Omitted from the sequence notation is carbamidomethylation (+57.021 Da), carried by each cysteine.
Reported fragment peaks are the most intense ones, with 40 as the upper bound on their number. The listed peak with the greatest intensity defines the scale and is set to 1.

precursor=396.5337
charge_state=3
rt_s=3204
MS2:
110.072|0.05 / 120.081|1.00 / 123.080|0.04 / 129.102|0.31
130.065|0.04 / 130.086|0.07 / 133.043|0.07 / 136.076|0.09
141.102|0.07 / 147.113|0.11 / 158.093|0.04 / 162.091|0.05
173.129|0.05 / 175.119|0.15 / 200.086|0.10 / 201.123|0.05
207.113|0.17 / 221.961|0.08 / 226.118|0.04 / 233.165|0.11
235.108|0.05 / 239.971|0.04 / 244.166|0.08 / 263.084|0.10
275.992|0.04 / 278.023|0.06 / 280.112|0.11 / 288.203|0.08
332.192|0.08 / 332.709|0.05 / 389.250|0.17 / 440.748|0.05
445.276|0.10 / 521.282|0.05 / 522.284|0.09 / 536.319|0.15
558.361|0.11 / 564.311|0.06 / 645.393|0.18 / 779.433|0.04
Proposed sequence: CFTDKFTLR
Probability correct: 0.99
Calculated mass: 1186.5805 Da | Matched intensity: 44% | Cleavages seen: 7 of 8 | Source protein: Zinc finger protein 980 (Zfp980, A2A9J5) | Species: Mus musculus | Neutral mass: 1186.579 Da
Peaks accounted for: 120.081 imm F | 133.043 a1 | 158.093 y1-NH3 | 175.119 y1 | 280.112 a2 | 288.203 y2 | 332.709 y5^2 | 389.250 y3 | 440.748 y7^2 | 536.319 y4 | 779.433 y6

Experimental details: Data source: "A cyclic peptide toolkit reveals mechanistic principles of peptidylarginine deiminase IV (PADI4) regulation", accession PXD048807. The sample originates from Mus musculus. Sample conditions: strain: E14 mouse embryonic stem cells; material: cell lysate; genotype: stable expression of human PADI4; extract: cyclic peptide pull-down. Protein cleavage by trypsin. The mass spectrometer used was Q Exactive, with HCD as the fragmentation method.